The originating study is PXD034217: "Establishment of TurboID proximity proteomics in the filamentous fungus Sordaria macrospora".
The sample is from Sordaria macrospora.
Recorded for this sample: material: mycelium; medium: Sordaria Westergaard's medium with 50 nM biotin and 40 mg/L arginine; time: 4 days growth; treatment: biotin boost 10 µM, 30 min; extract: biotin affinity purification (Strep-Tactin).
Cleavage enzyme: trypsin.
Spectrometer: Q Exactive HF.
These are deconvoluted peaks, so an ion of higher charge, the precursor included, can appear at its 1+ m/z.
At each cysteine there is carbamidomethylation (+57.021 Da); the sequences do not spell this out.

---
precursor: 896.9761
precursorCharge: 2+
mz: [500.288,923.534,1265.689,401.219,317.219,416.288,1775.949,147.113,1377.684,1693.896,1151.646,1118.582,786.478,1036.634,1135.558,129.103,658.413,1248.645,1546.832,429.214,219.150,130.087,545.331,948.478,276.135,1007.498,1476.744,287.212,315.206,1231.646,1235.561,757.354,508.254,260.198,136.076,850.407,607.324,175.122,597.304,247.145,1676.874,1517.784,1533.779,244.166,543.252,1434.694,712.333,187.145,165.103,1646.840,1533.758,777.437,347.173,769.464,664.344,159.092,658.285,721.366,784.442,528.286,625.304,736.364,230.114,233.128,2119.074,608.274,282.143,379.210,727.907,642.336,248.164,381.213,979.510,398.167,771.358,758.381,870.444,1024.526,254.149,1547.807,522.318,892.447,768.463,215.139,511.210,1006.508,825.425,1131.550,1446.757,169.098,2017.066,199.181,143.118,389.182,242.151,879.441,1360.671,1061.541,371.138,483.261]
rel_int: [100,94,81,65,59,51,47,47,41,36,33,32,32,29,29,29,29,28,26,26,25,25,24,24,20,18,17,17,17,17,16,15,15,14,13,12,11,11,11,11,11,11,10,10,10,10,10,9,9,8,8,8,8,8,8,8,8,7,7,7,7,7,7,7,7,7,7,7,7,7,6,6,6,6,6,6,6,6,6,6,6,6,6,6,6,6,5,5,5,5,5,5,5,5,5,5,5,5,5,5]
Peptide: VFD[Dehydrated]ALNDIHQLEVGIK - probable
Formula: C82H129N21O24; Theoretical neutral mass: 1791.9519 Da; Mass error: -8.0 ppm; Explained intensity: 59%; Cleavages seen: 13 of 15; Protein's organism: Sordaria macrospora; Order not fixed by the main ion series: D3-L5
Marked peaks:
  129.103 y1-H2O
  130.087 y1-NH3
  147.113 y1
  219.150 a2
  242.151 int QL
  247.145 b2
  260.198 y2
  317.219 y3
  379.210 int IHQ
  416.288 y4
  429.214 int FD[Dehydrated]AL
  500.288 a5
  508.254 int HQLE
  528.286 b5
  545.331 y5
  625.304 b6-NH3
  658.413 y6
  757.354 b7
  758.381 b14-H2O^2+
  768.463 y7-H2O
  786.478 y7
  870.444 b8
  923.534 y8
  1007.498 b9
  1135.558 b10
  1151.646 y10
  1248.645 b11
  1265.689 y11
  1360.671 b12-NH3
  1377.684 b12
  1476.744 b13
  1533.779 b14
  1546.832 y14
  1676.874 y15-NH3
  1693.896 y15